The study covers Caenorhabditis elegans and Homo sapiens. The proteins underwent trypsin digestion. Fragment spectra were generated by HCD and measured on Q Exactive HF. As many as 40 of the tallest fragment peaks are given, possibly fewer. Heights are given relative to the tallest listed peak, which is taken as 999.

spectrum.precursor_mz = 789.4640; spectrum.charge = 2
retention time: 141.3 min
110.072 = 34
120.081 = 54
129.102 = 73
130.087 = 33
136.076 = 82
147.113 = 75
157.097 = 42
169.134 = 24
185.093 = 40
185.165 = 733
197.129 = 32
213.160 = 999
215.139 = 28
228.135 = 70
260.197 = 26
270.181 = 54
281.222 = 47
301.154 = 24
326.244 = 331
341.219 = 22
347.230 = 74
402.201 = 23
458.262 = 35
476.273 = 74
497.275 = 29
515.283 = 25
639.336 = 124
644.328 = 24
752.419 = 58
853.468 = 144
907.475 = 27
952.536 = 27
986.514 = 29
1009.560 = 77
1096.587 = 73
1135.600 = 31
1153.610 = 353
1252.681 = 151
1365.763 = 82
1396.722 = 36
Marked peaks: 147.113 y1; 260.197 y2; 347.230 y3; 476.273 y4; 639.336 y5; 752.419 y6; 853.468 y7; 952.536 y8; 1009.560 y9; 1096.587 y10; 1153.610 y11; 1252.681 y12; 1365.763 y13; 213.160 b2; 326.244 b3; 129.102 y1-H2O; 130.087 y1-NH3; 458.262 y4-H2O; 1135.600 y11-H2O; 185.165 a2; 157.097 internal-VG; 197.129 internal-TL-H2O; 215.139 internal-TL; 270.181 internal-LVG; 301.154 internal-VGSG; 136.076 imm Y
Sequences that fit:
#1 IVLVGSGVTLYESLK (confidence 99%)
Elemental formula: C73H124N16O22 | Error: +3.7 ppm | Intensity explained: 89% | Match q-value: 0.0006 | Protein's organism: Caenorhabditis elegans | Measured neutral mass: 1576.913 Da